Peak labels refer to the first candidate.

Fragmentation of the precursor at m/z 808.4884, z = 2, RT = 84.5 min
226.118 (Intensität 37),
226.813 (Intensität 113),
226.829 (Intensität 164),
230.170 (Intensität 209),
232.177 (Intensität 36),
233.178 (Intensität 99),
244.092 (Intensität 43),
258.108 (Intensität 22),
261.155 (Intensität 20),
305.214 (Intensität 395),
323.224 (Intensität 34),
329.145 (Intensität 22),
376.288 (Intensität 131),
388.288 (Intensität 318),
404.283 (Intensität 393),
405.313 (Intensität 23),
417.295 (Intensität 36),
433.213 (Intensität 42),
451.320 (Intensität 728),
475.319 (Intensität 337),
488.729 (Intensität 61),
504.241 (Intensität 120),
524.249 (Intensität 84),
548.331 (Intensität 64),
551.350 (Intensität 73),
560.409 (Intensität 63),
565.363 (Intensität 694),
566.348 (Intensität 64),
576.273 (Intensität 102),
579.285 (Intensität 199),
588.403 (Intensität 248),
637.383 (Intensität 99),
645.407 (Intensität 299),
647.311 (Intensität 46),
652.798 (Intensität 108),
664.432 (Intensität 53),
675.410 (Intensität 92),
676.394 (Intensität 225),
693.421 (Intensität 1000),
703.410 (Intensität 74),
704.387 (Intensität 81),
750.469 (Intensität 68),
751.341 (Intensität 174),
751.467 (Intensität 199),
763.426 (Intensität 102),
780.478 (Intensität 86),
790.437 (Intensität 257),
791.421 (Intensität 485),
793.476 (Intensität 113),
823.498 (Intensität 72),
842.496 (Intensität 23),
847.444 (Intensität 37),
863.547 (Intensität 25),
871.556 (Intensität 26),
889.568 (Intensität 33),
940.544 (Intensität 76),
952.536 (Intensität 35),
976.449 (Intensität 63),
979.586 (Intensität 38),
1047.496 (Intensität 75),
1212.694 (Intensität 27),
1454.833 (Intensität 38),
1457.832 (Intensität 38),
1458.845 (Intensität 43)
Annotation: 451.320 -> y1, 823.498 -> y5, 952.536 -> y6, 1212.694 -> y8, 404.283 -> b1, 551.350 -> b2, 664.432 -> b3, 793.476 -> b4, 940.544 -> b5, 376.288 -> a1, 305.214 -> cleaved tag
Sequence: (+304.21)-VFLEFPAGK(+304.21) (0.99)
Share of listed intensity explained: 23%
Bonds covered: 6 of 8
Organism: Bdellovibrio bacteriovorus
Neutral mass: 1614.962 Da
Stretches of unproven order: P6-G8

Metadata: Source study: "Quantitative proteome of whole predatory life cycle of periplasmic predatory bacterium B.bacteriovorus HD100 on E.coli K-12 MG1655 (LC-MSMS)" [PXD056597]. Sample organism: Bdellovibrio bacteriovorus HD100. Cell pellets boiled in SDS/DTT, SP3 cleanup, trypsin digestion, TMTpro 18-plex labelling with pooled reference, high-pH reversed-phase prefractionation into 9 pools, nano-LC C18 DDA on Orbitrap with HCD. Sample details: strain: HD100 and K-12 MG1655; material: cell pellet; genotype: wild type; medium: Ca/HEPES buffer. Peptides were generated by digestion with trypsin. Tandem mass spectra were obtained on Orbitrap Fusion Lumos.